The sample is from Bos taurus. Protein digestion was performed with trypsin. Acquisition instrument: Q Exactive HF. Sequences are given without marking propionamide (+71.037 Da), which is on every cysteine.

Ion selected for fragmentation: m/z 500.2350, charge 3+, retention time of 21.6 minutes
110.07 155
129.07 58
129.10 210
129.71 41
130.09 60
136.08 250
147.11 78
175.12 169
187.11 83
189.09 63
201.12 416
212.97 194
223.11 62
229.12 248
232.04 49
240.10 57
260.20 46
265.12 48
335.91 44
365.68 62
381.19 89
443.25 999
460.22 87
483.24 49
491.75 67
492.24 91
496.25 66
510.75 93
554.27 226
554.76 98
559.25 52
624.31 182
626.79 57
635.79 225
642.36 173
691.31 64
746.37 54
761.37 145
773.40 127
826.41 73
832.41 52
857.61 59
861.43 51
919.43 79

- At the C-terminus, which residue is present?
  Arginine, R.

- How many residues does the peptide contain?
  13 residues.

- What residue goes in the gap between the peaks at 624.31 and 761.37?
  The gap equals 137.06 and corresponds to histidine (H), which has a residue mass of 137.06.

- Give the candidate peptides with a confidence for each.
  VEYSTSAHQSSFR
Est. probability: 99%

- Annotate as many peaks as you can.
  110.07 immonium H; 136.08 immonium Y; 175.12 y1; 189.09 int(ST); 201.12 a2; 229.12 b2; 381.19 y6(2+); 460.22 y8(2+); 496.25 y4; 510.75 y9(2+); 554.27 y10(2+); 624.31 y5; 626.79 y11-18(2+); 635.79 y11(2+); 691.31 y12-18(2+); 761.37 y6; 832.41 y7; 919.43 y8

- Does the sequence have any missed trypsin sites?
  None were missed.

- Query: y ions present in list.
  y1, y4, y5, y6, y7, y8, y9, y10 and y11.